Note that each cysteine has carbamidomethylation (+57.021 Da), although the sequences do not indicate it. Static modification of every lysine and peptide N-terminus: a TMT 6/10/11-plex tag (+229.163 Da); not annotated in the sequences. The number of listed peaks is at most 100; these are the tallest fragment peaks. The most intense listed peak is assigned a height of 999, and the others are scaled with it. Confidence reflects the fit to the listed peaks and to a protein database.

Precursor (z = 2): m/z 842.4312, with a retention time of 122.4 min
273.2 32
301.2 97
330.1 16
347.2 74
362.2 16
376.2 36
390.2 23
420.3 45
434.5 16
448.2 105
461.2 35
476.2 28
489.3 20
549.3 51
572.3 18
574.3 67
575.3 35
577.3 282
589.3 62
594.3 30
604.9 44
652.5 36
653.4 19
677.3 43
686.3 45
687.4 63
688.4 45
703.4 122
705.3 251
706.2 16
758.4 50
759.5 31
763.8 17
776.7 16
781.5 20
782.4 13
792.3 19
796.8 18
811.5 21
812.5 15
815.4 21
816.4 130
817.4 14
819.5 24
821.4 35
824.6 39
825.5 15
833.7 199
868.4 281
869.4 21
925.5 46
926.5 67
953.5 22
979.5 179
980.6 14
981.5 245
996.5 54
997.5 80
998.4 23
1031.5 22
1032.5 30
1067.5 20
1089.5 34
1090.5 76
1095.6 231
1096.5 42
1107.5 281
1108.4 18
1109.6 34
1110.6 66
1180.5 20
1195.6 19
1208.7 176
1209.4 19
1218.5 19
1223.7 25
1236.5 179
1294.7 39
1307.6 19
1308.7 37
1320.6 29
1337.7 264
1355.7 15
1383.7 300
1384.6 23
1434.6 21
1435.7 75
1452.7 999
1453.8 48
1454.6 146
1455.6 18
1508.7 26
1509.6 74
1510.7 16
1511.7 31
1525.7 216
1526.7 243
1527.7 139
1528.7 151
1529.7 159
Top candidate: AFEQYLNLEDGR (prob. 0.99)
Calculated mass: 1682.8467 Da; Intensity explained: 67%; Backbone bonds with an ion: 11 of 11; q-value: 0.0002; Protein match: TBC1 domain family member 7 (TBC1D7, Q9P0N9); Location: 176-187; Taxon: Homo sapiens; Neutral mass: 1682.848 Da; Residues whose order the peaks leave open: none
Annotated peaks:
* 273.2 = a1+
* 301.2 = b1+
* 347.2 = y3+
* 420.3 = a2+
* 448.2 = b2+
* 476.2 = y4+
* 549.3 = a3+
* 577.3 = b3+
* 589.3 = y5+
* 677.3 = a4+
* 686.3 = y6-NH3+
* 687.4 = b4-H2O+
* 703.4 = y6+
* 705.3 = b4+
* 706.2 = b4+ 13C
* 816.4 = y7+
* 817.4 = y7+ 13C
* 833.7 = p-H2O++
* 868.4 = b5+
* 869.4 = b5+ 13C
* 953.5 = a6+
* 979.5 = y8+
* 980.6 = y8+ 13C
* 981.5 = b6+
* 1089.5 = y9-H2O+
* 1090.5 = y9-NH3+
* 1095.6 = b7+
* 1096.5 = b7+ 13C
* 1107.5 = y9+
* 1108.4 = y9+ 13C
* 1208.7 = b8+
* 1236.5 = y10+
* 1320.6 = b9-NH3+
* 1337.7 = b9+
* 1383.7 = y11+
* 1384.6 = y11+ 13C
* 1434.6 = b10-H2O+
* 1435.7 = b10-NH3+
* 1452.7 = b10+
* 1453.8 = b10+ 13C
* 1509.6 = b11+
* 1510.7 = b11+ 13C

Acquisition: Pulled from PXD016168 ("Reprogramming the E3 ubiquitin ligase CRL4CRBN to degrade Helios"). In terms of species, the sample is from Homo sapiens. The peptides result from digestion with trypsin. The spectra come from Orbitrap Fusion Lumos, and fragmentation was by CID. Low-resolution MS/MS; allow 0.5 m/z on fragment masses.